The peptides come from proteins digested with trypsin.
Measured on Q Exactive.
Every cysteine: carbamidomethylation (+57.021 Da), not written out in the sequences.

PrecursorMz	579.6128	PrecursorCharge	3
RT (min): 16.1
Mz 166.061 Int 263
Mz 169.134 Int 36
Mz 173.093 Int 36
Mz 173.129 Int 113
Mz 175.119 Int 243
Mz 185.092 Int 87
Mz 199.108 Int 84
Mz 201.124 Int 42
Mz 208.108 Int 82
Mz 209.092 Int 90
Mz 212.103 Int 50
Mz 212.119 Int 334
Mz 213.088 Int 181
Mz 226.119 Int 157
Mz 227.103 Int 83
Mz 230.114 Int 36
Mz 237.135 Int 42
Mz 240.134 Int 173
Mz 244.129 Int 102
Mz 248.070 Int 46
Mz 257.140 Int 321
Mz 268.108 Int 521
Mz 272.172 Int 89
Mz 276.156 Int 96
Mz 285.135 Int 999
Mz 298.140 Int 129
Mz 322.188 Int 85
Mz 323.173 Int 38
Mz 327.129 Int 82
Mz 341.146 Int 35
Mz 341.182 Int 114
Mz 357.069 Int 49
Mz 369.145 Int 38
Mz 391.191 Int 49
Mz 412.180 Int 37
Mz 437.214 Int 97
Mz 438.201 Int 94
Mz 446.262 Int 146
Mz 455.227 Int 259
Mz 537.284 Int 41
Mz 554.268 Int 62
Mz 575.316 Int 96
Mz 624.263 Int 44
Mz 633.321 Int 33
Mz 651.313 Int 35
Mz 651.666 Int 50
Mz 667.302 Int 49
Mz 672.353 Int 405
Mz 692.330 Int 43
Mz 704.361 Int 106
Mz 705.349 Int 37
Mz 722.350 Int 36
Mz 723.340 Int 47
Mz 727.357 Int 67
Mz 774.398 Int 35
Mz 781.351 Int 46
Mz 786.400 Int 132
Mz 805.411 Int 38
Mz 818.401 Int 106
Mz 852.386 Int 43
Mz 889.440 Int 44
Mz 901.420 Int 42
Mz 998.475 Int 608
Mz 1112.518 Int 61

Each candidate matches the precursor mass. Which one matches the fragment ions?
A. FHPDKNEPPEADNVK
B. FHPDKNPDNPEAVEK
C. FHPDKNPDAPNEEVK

Best fit: B
Matched fragment ions of the b and y series: 3 for A, 8 for B and 5 for C.

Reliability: 99%
Matched peaks: y2 (276.16) | y4 (446.26) | y6 (672.35) | y7 (786.40) | y8 (901.42) | y9 (998.48) | y10 (1112.52) | b2 (285.14) | b7-H2O (818.40) | a2 (257.14) | int PEA (298.14) | int NPD (327.13) | int NPE (341.15) | int PDK (341.18) | int NPEA (412.18) | int PDKN (455.23) | int PDNPEA (624.26) | int PDKNPD (667.30)